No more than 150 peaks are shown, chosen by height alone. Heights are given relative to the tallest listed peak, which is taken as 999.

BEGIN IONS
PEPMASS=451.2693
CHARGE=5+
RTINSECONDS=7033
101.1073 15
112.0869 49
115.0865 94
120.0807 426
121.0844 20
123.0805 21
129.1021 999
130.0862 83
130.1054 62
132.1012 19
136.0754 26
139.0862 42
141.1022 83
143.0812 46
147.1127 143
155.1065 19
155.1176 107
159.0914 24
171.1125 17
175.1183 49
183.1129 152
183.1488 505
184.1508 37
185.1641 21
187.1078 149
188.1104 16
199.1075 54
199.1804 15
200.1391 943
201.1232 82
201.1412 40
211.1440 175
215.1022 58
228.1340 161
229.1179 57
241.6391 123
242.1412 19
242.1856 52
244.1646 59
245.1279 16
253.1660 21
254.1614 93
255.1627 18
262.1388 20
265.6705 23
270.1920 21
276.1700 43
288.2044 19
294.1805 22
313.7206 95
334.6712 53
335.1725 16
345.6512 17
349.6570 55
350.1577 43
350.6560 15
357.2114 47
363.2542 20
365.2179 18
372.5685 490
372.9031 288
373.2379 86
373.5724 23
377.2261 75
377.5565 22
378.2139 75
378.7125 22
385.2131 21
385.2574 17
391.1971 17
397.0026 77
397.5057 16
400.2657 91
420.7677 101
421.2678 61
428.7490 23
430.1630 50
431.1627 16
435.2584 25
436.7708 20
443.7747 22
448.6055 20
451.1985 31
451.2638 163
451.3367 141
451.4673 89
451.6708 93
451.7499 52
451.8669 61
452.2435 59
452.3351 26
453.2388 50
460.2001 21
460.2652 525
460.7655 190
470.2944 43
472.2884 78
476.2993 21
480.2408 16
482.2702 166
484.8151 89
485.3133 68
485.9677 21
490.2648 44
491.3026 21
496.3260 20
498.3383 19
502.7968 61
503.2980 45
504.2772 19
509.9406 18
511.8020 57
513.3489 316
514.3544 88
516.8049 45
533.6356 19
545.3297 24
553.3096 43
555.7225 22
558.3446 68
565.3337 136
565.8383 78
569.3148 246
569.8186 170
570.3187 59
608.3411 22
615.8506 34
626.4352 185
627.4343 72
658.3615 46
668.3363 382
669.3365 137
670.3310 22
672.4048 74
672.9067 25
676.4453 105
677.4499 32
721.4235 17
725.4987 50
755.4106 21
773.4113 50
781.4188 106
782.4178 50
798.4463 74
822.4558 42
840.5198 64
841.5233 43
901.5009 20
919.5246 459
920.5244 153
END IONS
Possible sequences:
1. PRIDADLKLDFKDVLLRPK 99%
Mods: none | Formula: C103H174N28O28 | Monoisotopic mass: 2251.3052 Da | Matched intensity: 51% | From protein: GMP reductase 1 (GMPR, P36959) | Species: Homo sapiens | Observed mass: 2251.310 Da | Order not fixed by the main ion series: P1-R2, I3-D4
Peaks accounted for: 101.11 -> K immonium | 112.09 -> R-NH3 immonium | 120.08 -> F immonium | 121.08 -> F immonium M+1 | 129.10 -> y1-H2O | 130.09 -> y1-NH3 | 130.11 -> y1-H2O M+1 | 147.11 -> y1 | 175.12 -> b3-H2O++ | 241.64 -> b4++ | 242.14 -> b4++ M+1 | 244.16 -> y2 | 254.16 -> b2 | 255.16 -> b2 M+1 | 313.72 -> y5++ | 334.67 -> b6++ | 335.17 -> b6++ M+1 | 357.21 -> int. DLK | 363.25 -> y6++ | 372.57 -> y9+++ | 372.90 -> y9+++ M+1 | 373.24 -> y9+++ M+2 | 373.57 -> y9+++ M+3 | 391.20 -> int. DFK | 400.27 -> y3 | 420.77 -> y7++ | 421.27 -> y7++ M+1 | 448.61 -> y11+++ | 451.26 -> parent^5 | 451.47 -> parent^5 M+1 | 451.67 -> parent^5 M+2 | 451.87 -> parent^5 M+3 | 470.29 -> int. DLKL | 476.30 -> y8-NH3++ | 482.27 -> b4 | 484.82 -> y8++ | 485.31 -> y8++ M+1 | 490.26 -> int. FKDV | 491.30 -> y12+++ | 496.33 -> y4-NH3 | 502.80 -> b9-H2O++ | 503.30 -> b9-H2O++ M+1 | 504.28 -> int. KLDF | 509.94 -> b13+++ | 511.80 -> b9++ | 513.35 -> y4 | 514.35 -> y4 M+1 | 553.31 -> b5 | 558.34 -> y9++ | 569.31 -> b10++ | 569.82 -> b10++ M+1 | 570.32 -> b10++ M+2 | 626.44 -> y5 | 627.43 -> y5 M+1 | 668.34 -> b6 | 669.34 -> b6 M+1 | 672.40 -> y11++ | 672.91 -> y11++ M+1 | 725.50 -> y6 | 755.41 -> b13-H2O++ | 781.42 -> b7 | 782.42 -> b7 M+1

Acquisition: Taxonomy: Homo sapiens. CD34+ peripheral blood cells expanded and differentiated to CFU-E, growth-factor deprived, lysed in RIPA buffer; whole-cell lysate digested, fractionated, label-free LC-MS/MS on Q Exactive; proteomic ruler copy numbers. The sample: strain: primary erythroid progenitor (CFU-E) cells; material: whole cell lysate; clinical group: healthy donor; treatment: unstimulated, growth factor deprived; method: label-free LC-MS/MS, Q Exactive. The proteins underwent trypsin digestion. Fragmentation method: HCD.